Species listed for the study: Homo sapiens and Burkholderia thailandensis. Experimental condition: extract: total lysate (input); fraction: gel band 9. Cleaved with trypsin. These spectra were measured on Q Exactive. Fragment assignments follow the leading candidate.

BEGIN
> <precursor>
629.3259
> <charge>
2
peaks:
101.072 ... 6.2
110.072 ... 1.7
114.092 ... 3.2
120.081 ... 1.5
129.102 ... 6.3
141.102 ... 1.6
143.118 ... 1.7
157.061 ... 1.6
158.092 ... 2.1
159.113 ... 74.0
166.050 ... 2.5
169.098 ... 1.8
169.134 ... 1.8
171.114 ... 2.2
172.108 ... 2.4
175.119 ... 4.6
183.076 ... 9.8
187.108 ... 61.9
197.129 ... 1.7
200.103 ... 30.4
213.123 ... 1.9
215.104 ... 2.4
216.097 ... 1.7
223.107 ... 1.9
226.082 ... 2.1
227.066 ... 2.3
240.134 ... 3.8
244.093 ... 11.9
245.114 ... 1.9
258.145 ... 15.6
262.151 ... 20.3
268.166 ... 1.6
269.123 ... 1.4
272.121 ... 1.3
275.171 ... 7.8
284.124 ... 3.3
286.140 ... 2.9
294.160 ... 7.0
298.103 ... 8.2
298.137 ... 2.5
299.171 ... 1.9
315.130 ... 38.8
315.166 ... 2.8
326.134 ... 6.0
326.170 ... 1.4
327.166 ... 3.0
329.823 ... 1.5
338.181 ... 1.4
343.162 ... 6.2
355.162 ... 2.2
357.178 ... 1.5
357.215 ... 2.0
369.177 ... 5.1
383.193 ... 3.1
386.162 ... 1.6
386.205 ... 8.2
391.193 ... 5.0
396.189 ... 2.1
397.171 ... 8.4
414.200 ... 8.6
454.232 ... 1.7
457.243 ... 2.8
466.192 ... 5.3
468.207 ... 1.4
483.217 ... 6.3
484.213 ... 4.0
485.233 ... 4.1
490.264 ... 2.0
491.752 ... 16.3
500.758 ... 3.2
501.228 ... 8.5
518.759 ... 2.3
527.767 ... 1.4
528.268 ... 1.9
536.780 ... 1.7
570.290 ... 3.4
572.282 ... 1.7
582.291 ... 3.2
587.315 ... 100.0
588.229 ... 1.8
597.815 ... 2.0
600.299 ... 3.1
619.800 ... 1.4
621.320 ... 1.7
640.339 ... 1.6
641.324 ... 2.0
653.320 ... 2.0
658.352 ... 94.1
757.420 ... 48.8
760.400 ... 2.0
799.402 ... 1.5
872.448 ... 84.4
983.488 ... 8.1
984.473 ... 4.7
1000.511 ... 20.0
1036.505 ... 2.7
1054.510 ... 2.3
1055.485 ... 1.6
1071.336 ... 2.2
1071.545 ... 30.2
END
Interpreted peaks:
y1	175.119
y2	262.151
y3	391.193
y4	490.264
y5	587.315
y6	658.352
y7	757.420
y8	872.448
y9	1000.511
y9++	500.758
y10	1071.545
b2	187.108
b3	258.145
b4	386.205
b5	501.228
b6	600.299
y1-NH3	158.092
y5-NH3	570.290
y6-H2O	640.339
y6-NH3	641.324
y9-NH3	983.488
y9-H2O++	491.752
y10-NH3	1054.510
y10-NH3++	527.767
b2-H2O	169.098
b3-H2O	240.134
b4-NH3	369.177
b5-H2O	483.217
b6-H2O	582.291
b7-H2O	653.320
a2	159.113
internal VA-CO	143.118
internal PV-CO	169.134
internal VA	171.114
internal AQ-CO	172.108
internal PV	197.129
internal AQ	200.103
internal DV	215.104
internal QD-CO	216.097
internal QD	244.093
internal VAP	268.166
internal DVA	286.140
internal VAQ	299.171
internal AQD	315.130
internal PVE	326.170
internal QDV	343.162
internal DVAP	383.193
internal VAQD	414.200
imm Q	101.072
y10-NH3++ isotope	528.268
Sequence: SVAQDVAPVESR 99%
Modified residues: none
Formula: C52H88N16O20
Mass error: +0.9 ppm
Explained intensity: 84%
Protein: CDP-diacylglycerol--serine O-phosphatidyltransferase (pssA, A0AAW9CY40)
Location: 25-36
Organism: Burkholderia thailandensis
Order not fixed by the main ion series: S1-V2